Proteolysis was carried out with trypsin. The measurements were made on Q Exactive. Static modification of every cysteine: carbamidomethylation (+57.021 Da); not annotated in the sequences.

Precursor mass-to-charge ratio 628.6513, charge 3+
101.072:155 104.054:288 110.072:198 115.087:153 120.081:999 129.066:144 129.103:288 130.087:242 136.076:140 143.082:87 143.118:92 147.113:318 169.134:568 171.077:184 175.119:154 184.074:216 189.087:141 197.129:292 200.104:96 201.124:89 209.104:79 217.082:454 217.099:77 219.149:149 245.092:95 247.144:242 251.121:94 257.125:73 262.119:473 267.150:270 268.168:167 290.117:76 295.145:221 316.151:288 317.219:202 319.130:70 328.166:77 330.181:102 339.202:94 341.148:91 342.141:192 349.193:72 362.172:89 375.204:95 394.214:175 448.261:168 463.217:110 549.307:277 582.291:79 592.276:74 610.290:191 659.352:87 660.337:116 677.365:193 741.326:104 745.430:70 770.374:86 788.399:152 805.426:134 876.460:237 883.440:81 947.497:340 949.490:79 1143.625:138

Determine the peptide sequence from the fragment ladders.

The precursor, m/z 628.6513 with charge state 3+, has neutral mass 1882.932 Da.

The y series is read from the C-terminus and starts from water plus a proton (19.018):
y1 147.113: +128.095 = K
y3 317.219: +170.106 = a gap that may be A + V, or G + L/I (this step gives no order)
y4 448.261: +131.042 = M
y5 549.307: +101.046 = T
y6 677.365: +128.058 = Q
y7 805.426: +128.061 = Q
y8 876.460: +71.034 = A
y9 947.497: +71.037 = A
y11 1143.625: +196.128 = a gap that may be P + V (this step gives no order)
Delta (MH+ - last y): 740.31 = an unassigned stretch

b ions read from the N-terminal end; the starting point is a proton (1.007):
b2 217.082: +216.075 = a gap that may be D + T, or E + S (this step gives no order)
b3 316.151: +99.069 = V
b4 463.217: +147.066 = F
b5 610.290: +147.073 = F
b6 741.326: +131.036 = M

These steps get as far as <216.075>VFFM<196.128>AAQQTM<170.106>K, leaving the gaps open.

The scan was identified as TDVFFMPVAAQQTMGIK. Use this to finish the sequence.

- TD: calculated 216.075, observed 216.075
- PV: calculated 196.121, observed 196.128
- GI: calculated 170.106, observed 170.106
The peptide's calculated mass is 1882.932 Da.

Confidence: 0.99
Peak identities: 147.113 = y1+, 317.219 = y3+, 448.261 = y4+, 549.307 = y5+, 677.365 = y6+, 805.426 = y7+, 876.460 = y8+, 947.497 = y9+, 1143.625 = y11+, 217.082 = b2+, 316.151 = b3+, 463.217 = b4+, 610.290 = b5+, 741.326 = b6+, 129.103 = y1-H2O+, 130.087 = y1-NH3+, 659.352 = y6-H2O+, 660.337 = y6-NH3+, 330.181 = y6-H2O++, 788.399 = y7-NH3+, 394.214 = y7-H2O++, 883.440 = y16-NH3++, 592.276 = b5-H2O+, 189.087 = a2+, 582.291 = a5+, 115.087 = int(AA-CO), 143.082 = int(AA), 169.134 = int(PV-CO), 197.129 = int(PV), 200.104 = int(AQ), 219.149 = int(VF-CO), 247.144 = int(VF), 257.125 = int(QQ), 267.150 = int(FF-CO), 268.168 = int(PVA), 290.117 = int(TMG), 295.145 = int(FF), 339.202 = int(PVAA), 362.172 = int(DVF), 101.072 = Imm-Q, 104.054 = Imm-M, 120.081 = Imm-F